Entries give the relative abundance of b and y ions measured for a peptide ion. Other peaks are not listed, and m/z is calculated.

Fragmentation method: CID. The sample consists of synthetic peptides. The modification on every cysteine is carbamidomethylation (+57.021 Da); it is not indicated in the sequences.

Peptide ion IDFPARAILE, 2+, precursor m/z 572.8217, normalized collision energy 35
- 229.118=12 b2+
- 261.145=44 y2+
- 301.187=1 y5++
- 374.229=2 y3+
- 376.187=20 b3+
- 385.232=11 y7++
- 386.211=2 b7++
- 442.753=24 b8++
- 445.266=3 y4+
- 458.766=91 y8++
- 473.239=3 b4+
- 499.295=78 b9++
- 516.280=3 y9++
- 544.277=7 b5+
- 601.367=4 y5+
- 672.404=5 y6+
- 700.378=6 b6+
- 769.457=83 y7+
- 771.415=9 b7+
- 884.499=100 b8+
- 916.525=28 y8+
- 997.583=52 b9+
- 1031.552=5 y9+

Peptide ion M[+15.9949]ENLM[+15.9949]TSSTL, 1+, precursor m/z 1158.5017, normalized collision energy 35
- 391.128=10 b3+
- 504.212=31 b4+
- 508.261=3 y5+
- 651.248=81 b5+
- 655.297=32 y6+
- 752.295=49 b6+
- 768.381=32 y7+
- 839.327=100 b7+
- 882.424=25 y8+
- 926.359=45 b8+
- 1011.466=2 y9+
- 1027.407=83 b9+

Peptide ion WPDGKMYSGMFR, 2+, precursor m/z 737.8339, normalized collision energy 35
- 284.139=5 b2+
- 322.187=4 y2+
- 358.165=4 b6++
- 399.166=15 b3+
- 446.196=2 y7++
- 453.228=4 y3+
- 456.188=3 b4+
- 483.213=2 b8++
- 510.244=23 y8++
- 510.249=23 y4+
- 538.754=18 y9++
- 577.244=5 b10++
- 584.283=21 b5+
- 596.268=48 y10++
- 597.281=26 y5+
- 644.794=100 y11++
- 650.778=4 b11++
- 715.323=77 b6+
- 760.345=54 y6+
- 878.387=7 b7+
- 891.385=89 y7+
- 965.419=5 b8+
- 1019.480=5 y8+
- 1022.440=3 b9+
- 1076.502=50 y9+
- 1153.480=4 b10+
- 1191.529=25 y10+
- 1288.581=9 y11+
- 1300.549=13 b11+

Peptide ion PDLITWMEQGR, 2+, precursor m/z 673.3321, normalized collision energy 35
- 213.087=12 b2+
- 232.140=3 y2+
- 326.171=30 b3+
- 360.199=7 y3+
- 403.684=1 y6++
- 439.255=18 b4+
- 454.208=1 y7++
- 489.242=21 y4+
- 510.750=1 y8++
- 540.303=12 b5+
- 567.292=2 y9++
- 620.282=31 y5+
- 624.806=1 y10++
- 726.382=11 b6+
- 806.361=45 y6+
- 857.423=7 b7+
- 907.409=100 y7+
- 986.465=4 b8+
- 1020.493=19 y8+
- 1114.524=4 b9+
- 1133.577=10 y9+
- 1171.545=2 b10+
- 1248.604=3 y10+

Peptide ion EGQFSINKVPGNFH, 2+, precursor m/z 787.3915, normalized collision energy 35
- 303.145=4 y2+
- 315.130=2 b3+
- 399.716=1 y7++
- 417.188=3 y3+
- 462.198=1 b4+
- 474.210=2 y4+
- 513.280=3 y9++
- 549.230=1 b5+
- 556.796=1 y10++
- 571.262=100 y5+
- 630.330=2 y11++
- 636.323=1 b12++
- 662.314=1 b6+
- 670.331=12 y6+
- 694.359=2 y12++
- 709.857=4 b13++
- 722.870=6 y13++
- 776.357=1 b7+
- 798.426=3 y7+
- 904.452=6 b8+
- 912.469=13 y8+
- 1003.521=64 b9+
- 1025.553=3 y9+
- 1100.573=1 b10+
- 1112.585=6 y10+
- 1157.595=1 b11+
- 1259.653=3 y11+
- 1271.638=4 b12+
- 1418.706=9 b13+

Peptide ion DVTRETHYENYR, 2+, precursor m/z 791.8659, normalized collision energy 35
- 316.150=1 b3+
- 338.182=2 y2+
- 420.204=1 b7++
- 441.199=1 y6++
- 452.225=12 y3+
- 472.251=3 b4+
- 491.723=1 y7++
- 501.736=2 b8++
- 556.244=1 y8++
- 566.257=3 b9++
- 581.268=4 y4+
- 601.294=4 b5+
- 623.278=7 b10++
- 634.294=1 y9++
- 684.818=4 y10++
- 702.342=3 b6+
- 704.810=5 b11++
- 734.352=100 y11++
- 744.331=9 y5+
- 839.401=6 b7+
- 881.390=7 y6+
- 982.438=12 y7+
- 1002.464=4 b8+
- 1111.480=9 y8+
- 1131.506=13 b9+
- 1245.549=2 b10+
- 1267.581=1 y9+
- 1368.629=1 y10+
- 1408.613=4 b11+

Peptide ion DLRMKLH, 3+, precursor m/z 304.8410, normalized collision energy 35
- 135.084=1 y2++
- 156.077=86 y1+
- 193.113=9 b3++
- 199.132=7 y3++
- 229.118=9 b2+
- 264.652=8 y4++
- 269.161=44 y2+
- 322.681=34 b5++
- 342.702=100 y5++
- 379.223=36 b6++
- 385.219=20 b3+
- 397.256=16 y3+
- 399.244=75 y6++
- 516.260=5 b4+
- 528.296=3 y4+
- 644.355=1 b5+

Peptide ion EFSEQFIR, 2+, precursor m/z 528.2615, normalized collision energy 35
- 175.119=48 y1+
- 277.118=9 b2+
- 282.169=1 y4++
- 288.203=64 y2+
- 346.690=4 y5++
- 364.150=2 b3+
- 390.206=32 y6++
- 435.271=100 y3+
- 463.740=2 y7++
- 493.193=4 b4+
- 563.330=74 y4+
- 621.251=2 b5+
- 692.373=17 y5+
- 768.320=3 b6+
- 779.405=41 y6+
- 881.404=6 b7+
- 926.473=1 y7+

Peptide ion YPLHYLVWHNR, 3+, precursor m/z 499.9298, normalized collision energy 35
- 175.119=20 y1+
- 213.614=23 y3++
- 256.137=2 b4++
- 261.123=14 b2+
- 289.162=16 y2+
- 306.654=36 y4++
- 337.668=2 b5++
- 356.188=20 y5++
- 374.207=5 b3+
- 394.211=14 b6++
- 412.730=6 y6++
- 426.221=48 y3+
- 443.745=12 b7++
- 494.262=69 y7++
- 511.266=8 b4+
- 536.784=7 b8++
- 562.791=86 y8++
- 605.314=11 b9++
- 612.300=71 y4+
- 619.333=100 y9++
- 662.335=2 b10++
- 667.859=93 y10++
- 674.330=15 b5+
- 711.369=20 y5+
- 787.414=19 b6+
- 824.453=7 y6+
- 886.482=22 b7+
- 987.516=5 y7+
- 1072.562=3 b8+

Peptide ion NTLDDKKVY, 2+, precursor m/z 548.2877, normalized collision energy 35
- 182.081=24 y1+
- 216.098=18 b2+
- 269.173=3 y4++
- 281.150=17 y2+
- 326.687=3 y5++
- 329.182=9 b3+
- 344.169=3 b6++
- 384.200=3 y6++
- 408.217=3 b7++
- 409.245=13 y3+
- 440.742=43 y7++
- 444.209=36 b4+
- 457.751=100 b8++
- 491.266=25 y8++
- 537.340=21 y4+
- 559.236=8 b5+
- 652.366=18 y5+
- 687.331=4 b6+
- 767.393=45 y6+
- 815.426=35 b7+
- 880.477=42 y7+
- 914.494=15 b8+
- 981.525=1 y8+

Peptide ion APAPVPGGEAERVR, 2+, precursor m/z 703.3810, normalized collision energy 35
- 240.134=4 b3+
- 274.187=5 y2+
- 337.187=6 b4+
- 430.288=17 y3+
- 436.255=14 b5+
- 437.230=3 y8++
- 485.757=83 y9++
- 533.308=1 b6+
- 535.291=4 y10++
- 559.331=2 y4+
- 566.791=1 b12++
- 583.817=100 y11++
- 590.330=1 b7+
- 616.325=1 b13++
- 619.336=81 y12++
- 630.368=17 y5+
- 647.351=1 b8+
- 667.862=29 y13++
- 759.411=2 y6+
- 776.394=9 b9+
- 816.432=4 y7+
- 847.431=1 b10+
- 873.454=4 y8+
- 970.506=62 y9+
- 976.473=9 b11+
- 1069.575=4 y10+
- 1132.575=6 b12+
- 1166.628=16 y11+
- 1231.643=13 b13+
- 1237.665=5 y12+
- 1334.718=1 y13+

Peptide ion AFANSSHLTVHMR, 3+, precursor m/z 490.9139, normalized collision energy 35
- 175.119=1 y1+
- 219.113=7 b2+
- 222.113=1 y3++
- 290.150=1 b3+
- 306.159=1 y2+
- 322.171=1 y5++
- 358.162=1 b7++
- 378.713=1 y6++
- 404.193=1 b4+
- 414.704=1 b8++
- 443.218=2 y3+
- 447.242=2 y7++
- 465.227=1 b9++
- 490.758=1 y8++
- 514.762=1 b10++
- 534.274=6 y9++
- 542.287=2 y4+
- 578.257=1 b6+
- 583.291=2 b11++
- 591.296=19 y10++
- 626.814=100 y11++
- 643.334=2 y5+
- 648.811=1 b12++
- 700.349=5 y12++
- 715.316=1 b7+
- 756.419=1 y6+
- 828.400=1 b8+
- 893.477=1 y7+
- 929.448=1 b9+
- 980.509=1 y8+
- 1028.516=1 b10+
- 1067.542=1 y9+

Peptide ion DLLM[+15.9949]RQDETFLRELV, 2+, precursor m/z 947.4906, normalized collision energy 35
- 342.202=2 b3+
- 360.213=1 y3+
- 444.716=1 b7++
- 489.238=1 b4+
- 503.782=1 y8++
- 509.237=1 b8++
- 516.314=4 y4+
- 561.295=1 y9++
- 629.398=2 y5+
- 633.295=1 b10++
- 645.339=2 b5+
- 703.375=8 y11++
- 767.888=11 b12++
- 773.397=8 b6+
- 776.466=6 y6+
- 776.893=6 y12++
- 832.409=14 b13++
- 833.435=5 y13++
- 877.514=21 y7+
- 888.424=49 b7+
- 889.977=100 y14++
- 1006.557=75 y8+
- 1017.467=10 b8+
- 1118.515=2 b9+
- 1121.584=5 y9+
- 1249.642=5 y10+
- 1265.583=3 b10+
- 1378.667=3 b11+

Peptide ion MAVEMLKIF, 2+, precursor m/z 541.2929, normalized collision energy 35
- 166.086=37 y1+
- 203.085=12 b2+
- 279.170=20 y2+
- 302.153=9 b3+
- 326.199=1 y5++
- 390.720=1 y6++
- 402.211=13 b7++
- 407.265=23 y3+
- 431.196=15 b4+
- 440.254=18 y7++
- 458.753=54 b8++
- 475.773=5 y8++
- 520.349=31 y4+
- 562.236=9 b5+
- 651.390=14 y5+
- 675.320=23 b6+
- 780.432=24 y6+
- 803.415=33 b7+
- 879.501=21 y7+
- 916.499=100 b8+
- 950.538=4 y8+